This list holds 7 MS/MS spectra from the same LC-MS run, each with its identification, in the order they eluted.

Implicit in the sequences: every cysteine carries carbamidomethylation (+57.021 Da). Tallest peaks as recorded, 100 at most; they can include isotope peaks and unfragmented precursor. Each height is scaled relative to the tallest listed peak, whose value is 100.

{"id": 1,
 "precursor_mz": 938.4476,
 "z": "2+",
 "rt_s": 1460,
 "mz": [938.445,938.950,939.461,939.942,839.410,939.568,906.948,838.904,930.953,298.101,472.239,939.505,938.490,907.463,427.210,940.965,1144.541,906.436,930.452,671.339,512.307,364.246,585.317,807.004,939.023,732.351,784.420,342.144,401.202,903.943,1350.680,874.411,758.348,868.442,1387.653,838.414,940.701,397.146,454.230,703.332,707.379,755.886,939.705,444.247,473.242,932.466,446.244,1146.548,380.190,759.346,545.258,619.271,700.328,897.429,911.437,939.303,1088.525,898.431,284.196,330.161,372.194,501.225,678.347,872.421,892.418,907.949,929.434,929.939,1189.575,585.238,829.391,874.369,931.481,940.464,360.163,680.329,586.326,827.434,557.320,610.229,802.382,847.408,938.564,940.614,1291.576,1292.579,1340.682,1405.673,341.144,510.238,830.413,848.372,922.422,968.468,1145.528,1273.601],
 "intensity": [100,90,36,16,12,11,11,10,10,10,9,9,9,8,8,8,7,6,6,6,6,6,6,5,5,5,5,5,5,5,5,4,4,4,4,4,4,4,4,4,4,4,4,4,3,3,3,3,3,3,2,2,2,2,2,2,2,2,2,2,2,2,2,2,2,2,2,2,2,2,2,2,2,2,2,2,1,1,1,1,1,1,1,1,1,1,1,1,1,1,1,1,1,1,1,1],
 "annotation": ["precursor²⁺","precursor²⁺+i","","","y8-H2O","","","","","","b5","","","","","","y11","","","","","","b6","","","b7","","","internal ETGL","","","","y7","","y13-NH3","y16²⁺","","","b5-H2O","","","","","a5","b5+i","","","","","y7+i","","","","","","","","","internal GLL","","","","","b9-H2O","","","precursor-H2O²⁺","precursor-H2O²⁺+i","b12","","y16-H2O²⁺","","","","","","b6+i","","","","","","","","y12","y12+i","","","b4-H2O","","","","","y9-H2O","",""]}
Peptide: AETGLLM(ox)GTEVATAAHCK - 0.90
Modifications: oxidation on M7
Intensity explained: 47%
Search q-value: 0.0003
Measured neutral mass: 1874.881 Da

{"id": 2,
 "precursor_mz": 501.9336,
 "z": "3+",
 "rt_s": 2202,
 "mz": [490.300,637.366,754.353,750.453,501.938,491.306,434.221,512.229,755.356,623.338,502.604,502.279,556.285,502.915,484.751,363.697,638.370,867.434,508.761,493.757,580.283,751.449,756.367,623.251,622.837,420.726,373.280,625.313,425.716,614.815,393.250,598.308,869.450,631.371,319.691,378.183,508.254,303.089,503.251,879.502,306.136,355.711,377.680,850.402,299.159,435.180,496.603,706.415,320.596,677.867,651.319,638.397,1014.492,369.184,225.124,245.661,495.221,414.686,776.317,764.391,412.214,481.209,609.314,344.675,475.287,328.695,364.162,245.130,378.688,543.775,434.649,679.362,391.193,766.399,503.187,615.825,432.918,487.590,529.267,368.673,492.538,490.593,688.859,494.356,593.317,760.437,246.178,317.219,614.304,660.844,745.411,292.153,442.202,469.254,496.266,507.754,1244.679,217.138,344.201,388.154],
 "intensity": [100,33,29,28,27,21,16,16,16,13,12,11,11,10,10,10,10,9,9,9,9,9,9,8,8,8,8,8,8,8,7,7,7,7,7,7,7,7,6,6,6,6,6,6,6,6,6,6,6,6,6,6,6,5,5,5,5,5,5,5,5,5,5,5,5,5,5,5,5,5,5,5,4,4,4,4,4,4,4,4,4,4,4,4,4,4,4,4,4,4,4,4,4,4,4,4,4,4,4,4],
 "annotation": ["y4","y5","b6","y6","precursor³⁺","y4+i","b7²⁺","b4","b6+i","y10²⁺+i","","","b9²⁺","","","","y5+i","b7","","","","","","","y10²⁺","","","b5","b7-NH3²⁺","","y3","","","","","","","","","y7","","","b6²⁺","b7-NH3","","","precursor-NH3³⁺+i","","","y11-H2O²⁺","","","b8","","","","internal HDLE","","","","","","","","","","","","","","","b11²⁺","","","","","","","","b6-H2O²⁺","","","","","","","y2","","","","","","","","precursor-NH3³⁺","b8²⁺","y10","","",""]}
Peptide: MKHDLELFPFVK - 0.90
Modifications: none
Intensity explained: 51%
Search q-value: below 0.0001
Measured neutral mass: 1502.779 Da

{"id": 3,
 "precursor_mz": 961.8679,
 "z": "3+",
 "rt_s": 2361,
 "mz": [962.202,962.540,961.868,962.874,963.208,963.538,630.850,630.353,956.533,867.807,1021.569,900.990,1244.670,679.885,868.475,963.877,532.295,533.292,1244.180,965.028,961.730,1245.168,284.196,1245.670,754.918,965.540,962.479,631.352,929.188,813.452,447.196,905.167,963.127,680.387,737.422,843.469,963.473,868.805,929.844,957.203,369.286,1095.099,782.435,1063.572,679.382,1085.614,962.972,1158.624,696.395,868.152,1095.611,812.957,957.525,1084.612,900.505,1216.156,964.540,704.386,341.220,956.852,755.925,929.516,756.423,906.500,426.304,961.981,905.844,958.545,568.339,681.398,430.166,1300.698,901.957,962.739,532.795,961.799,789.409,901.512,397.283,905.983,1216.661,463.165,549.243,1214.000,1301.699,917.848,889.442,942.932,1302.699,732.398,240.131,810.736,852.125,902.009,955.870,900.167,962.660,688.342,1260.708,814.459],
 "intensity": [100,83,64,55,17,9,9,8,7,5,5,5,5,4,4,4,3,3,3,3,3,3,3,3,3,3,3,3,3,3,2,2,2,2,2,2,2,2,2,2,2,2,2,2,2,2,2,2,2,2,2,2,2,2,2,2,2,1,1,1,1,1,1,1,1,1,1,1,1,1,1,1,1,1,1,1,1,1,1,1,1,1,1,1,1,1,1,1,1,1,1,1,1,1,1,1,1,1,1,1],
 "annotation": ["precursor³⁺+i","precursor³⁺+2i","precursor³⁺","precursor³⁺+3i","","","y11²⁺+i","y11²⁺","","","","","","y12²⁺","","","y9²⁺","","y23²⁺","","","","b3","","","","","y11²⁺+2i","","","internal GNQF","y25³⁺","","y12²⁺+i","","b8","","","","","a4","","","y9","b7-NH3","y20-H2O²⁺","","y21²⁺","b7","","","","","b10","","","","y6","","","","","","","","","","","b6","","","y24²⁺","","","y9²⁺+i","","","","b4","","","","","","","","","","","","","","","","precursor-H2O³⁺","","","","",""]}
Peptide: VAIIGNQFIQPGSTVVPVPYVADKDKK - 0.90
Modifications: none
Intensity explained: 69%
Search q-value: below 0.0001
Measured neutral mass: 2882.582 Da

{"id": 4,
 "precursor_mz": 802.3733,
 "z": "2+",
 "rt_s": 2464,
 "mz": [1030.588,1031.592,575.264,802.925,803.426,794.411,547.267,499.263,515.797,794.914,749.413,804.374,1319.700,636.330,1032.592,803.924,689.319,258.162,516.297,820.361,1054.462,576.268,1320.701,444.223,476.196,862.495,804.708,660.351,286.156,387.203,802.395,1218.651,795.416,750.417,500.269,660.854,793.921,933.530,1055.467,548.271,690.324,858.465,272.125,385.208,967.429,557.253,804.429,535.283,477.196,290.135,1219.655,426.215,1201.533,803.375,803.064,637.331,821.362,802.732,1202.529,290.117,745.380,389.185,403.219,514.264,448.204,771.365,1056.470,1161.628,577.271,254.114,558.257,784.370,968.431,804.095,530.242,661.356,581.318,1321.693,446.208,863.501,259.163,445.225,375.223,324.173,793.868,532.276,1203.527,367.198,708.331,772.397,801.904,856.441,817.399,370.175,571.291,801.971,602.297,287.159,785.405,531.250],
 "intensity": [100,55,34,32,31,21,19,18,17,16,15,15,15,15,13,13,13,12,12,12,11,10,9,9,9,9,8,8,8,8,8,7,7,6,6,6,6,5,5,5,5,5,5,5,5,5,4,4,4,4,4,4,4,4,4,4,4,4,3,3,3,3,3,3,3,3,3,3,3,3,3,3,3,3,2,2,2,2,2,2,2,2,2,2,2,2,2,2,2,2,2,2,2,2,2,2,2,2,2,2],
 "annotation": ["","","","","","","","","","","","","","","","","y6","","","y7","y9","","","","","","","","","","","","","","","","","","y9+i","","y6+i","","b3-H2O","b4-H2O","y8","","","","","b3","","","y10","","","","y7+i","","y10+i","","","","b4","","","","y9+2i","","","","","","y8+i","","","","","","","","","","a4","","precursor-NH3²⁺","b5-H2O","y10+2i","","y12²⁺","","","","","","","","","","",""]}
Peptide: STTLFSFMGENVDR - 0.90
Modifications: none
Intensity explained: 12%
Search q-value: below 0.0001
Measured neutral mass: 1602.732 Da
Probably mixed in: WVTGMPALLTSATTR/2 at m/z 802.92, with b2 at 286.16, b3 at 387.20, b4 at 444.22, y5 at 535.28, b5 at 575.26, y6 at 636.33, y7 at 749.41, b8 at 856.44, y8 at 862.50, y9 at 933.53, y10 at 1030.59, y11 at 1161.63, y12 at 1218.65, y13 at 1319.70

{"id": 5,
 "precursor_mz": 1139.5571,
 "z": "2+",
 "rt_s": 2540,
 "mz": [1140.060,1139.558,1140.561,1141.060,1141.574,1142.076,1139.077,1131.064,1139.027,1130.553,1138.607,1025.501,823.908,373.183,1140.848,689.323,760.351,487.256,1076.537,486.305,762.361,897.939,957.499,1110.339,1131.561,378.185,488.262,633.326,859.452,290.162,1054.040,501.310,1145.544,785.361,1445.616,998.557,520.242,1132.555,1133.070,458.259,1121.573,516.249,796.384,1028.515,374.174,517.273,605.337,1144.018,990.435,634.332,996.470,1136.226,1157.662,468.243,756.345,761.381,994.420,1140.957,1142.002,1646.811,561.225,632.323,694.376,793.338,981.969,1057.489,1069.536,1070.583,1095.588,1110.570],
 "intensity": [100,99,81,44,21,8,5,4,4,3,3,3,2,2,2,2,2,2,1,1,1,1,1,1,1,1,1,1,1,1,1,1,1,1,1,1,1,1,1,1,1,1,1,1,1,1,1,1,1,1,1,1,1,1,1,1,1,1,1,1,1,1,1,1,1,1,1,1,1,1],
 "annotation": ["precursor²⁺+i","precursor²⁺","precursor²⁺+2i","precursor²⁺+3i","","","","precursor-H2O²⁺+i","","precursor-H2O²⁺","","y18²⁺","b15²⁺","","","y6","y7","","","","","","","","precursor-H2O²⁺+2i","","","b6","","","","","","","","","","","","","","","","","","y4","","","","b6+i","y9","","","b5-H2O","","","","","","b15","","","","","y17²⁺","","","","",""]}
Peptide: EVSGLFPFEYIHVAGDEVNR - 0.90
Modifications: none
Intensity explained: 81%
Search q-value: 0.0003
Measured neutral mass: 2277.100 Da

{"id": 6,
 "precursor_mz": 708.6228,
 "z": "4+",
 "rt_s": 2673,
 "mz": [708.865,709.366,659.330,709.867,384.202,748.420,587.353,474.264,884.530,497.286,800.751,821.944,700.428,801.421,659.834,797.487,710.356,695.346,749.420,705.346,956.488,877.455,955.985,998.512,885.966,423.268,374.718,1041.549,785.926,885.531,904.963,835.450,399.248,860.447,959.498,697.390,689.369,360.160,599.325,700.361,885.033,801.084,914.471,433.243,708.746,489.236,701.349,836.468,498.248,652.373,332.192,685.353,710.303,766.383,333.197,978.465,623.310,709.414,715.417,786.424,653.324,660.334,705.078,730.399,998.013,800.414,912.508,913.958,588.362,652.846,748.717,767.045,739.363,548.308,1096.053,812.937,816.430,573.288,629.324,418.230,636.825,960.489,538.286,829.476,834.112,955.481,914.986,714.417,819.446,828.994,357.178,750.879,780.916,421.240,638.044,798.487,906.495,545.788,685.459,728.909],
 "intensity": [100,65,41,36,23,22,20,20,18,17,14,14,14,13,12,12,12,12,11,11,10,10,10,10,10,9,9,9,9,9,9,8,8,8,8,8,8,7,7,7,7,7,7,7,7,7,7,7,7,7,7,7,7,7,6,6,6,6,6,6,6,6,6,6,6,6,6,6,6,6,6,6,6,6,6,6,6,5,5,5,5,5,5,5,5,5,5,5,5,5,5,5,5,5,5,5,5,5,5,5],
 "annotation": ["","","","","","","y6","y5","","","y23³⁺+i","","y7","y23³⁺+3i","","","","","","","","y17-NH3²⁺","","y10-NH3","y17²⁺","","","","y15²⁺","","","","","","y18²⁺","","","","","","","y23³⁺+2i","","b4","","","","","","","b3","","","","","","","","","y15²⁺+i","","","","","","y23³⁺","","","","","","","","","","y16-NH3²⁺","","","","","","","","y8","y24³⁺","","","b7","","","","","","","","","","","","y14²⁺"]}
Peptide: AIFTPIAAEFEANEAKIDAELIAAQGK - 0.90
Modifications: none
Intensity explained: 18%
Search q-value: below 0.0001
Measured neutral mass: 2830.462 Da

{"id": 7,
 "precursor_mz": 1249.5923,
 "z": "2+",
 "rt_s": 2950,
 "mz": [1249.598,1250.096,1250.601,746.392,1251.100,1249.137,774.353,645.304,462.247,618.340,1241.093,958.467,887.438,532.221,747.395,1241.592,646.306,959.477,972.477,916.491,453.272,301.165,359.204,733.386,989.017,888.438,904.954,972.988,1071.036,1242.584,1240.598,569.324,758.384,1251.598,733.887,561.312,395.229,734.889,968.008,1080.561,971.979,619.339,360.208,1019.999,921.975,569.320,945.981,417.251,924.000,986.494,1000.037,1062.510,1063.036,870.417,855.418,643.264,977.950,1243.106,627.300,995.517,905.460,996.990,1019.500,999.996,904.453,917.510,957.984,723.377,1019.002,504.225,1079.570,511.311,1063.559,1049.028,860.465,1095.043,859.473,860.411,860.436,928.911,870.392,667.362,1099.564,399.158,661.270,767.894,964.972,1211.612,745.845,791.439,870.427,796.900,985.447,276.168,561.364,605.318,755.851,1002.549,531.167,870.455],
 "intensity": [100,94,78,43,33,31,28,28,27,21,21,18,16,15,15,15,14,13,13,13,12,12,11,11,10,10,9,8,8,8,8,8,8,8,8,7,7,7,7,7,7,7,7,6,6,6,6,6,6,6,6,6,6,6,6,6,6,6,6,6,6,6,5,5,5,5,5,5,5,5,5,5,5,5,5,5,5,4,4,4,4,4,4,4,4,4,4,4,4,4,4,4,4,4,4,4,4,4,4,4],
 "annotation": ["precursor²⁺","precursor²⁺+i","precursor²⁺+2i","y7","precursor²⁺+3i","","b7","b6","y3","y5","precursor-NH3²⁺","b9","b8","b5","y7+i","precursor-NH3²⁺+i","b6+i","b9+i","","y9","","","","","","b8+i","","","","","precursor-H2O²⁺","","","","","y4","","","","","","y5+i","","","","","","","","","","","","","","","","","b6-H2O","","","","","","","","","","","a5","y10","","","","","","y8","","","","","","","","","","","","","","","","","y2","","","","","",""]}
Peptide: TTEEAIEIANDTMYGLGAGVWTR - 0.99
Modifications: none
Intensity explained: 58%
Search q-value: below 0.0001
Measured neutral mass: 2497.170 Da

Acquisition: Species of origin: Flavobacterium sp. F52. Protein cleavage by trypsin. Source instrument: Orbitrap Fusion.